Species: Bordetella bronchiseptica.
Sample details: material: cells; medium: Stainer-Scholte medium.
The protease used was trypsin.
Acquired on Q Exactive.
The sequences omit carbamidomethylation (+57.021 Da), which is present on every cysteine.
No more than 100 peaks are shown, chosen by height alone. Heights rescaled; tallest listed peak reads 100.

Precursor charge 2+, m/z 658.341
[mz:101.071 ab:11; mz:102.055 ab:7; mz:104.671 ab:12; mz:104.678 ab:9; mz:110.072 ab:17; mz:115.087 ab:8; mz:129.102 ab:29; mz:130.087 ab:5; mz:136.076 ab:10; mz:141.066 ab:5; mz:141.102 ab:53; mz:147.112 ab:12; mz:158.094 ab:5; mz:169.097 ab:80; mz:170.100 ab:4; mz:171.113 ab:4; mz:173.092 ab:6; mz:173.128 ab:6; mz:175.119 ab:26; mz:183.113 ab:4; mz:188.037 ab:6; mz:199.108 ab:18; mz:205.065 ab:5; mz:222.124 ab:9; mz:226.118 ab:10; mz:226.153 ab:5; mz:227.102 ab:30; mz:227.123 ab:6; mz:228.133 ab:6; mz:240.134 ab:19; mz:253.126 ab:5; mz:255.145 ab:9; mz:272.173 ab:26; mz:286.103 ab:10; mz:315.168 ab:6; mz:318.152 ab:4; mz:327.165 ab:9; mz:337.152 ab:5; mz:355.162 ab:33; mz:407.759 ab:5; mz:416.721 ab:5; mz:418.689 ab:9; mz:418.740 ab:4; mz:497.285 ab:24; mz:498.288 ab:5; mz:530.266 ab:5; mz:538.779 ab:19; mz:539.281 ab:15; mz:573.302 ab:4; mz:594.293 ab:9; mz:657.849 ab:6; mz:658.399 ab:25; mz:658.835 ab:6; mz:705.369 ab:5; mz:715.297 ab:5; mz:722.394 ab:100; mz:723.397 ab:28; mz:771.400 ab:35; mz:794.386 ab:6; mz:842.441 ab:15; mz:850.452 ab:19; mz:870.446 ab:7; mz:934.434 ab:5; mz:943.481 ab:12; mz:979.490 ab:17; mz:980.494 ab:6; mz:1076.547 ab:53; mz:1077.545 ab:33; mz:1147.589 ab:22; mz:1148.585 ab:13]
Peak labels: a1 = 101.071, immonium E = 102.055, y1-NH3 = 158.094, y1 = 175.119, b2 = 226.118, APA internal = 240.134, a3 = 327.165, b3-H2O = 337.152, b3 = 355.162, y5 = 497.285, y5 iso1 = 498.288, b6 = 594.293, y7-NH3 = 705.369, y7 = 722.394, y7 iso1 = 723.397
Candidates: {"QPEAPAPQPPAGR": "90%"}
Modified residues: none
Monoisotopic mass: 1314.6680 Da
Share of listed intensity explained: 28%
Backbone bonds with an ion: 5 of 12
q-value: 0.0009
Neutral mass: 1314.667 Da
Order taken from the database: Q1-P2, A4-A6, P7-Q8, P9-G12
Looks chimeric with: SDTATAPTTAEPR/2 at m/z 659.32, with y2 = 272.173, y5 = 573.302, y7 = 771.400, y8 = 842.441, y9 = 943.481